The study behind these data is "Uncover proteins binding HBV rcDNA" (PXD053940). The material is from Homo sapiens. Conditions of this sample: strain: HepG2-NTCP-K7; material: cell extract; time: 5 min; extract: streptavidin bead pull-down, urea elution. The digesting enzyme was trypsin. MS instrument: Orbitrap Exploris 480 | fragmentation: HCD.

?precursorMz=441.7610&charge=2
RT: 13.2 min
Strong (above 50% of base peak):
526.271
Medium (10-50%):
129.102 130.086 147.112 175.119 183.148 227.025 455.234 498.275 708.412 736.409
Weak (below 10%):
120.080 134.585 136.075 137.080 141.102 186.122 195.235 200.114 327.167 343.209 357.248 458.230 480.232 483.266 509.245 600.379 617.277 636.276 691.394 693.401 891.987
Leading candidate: [+43.0058]-RPSAAPIK (80%)
Peak annotations:
  129.102 y1-H2O
  130.086 y1-NH3
  147.112 y1
  200.114 b1
  327.167 PSAA internal
  357.248 y3
  455.234 b4
  498.275 a5
  509.245 b5-NH3
  526.271 b5
  708.412 a7
  736.409 b7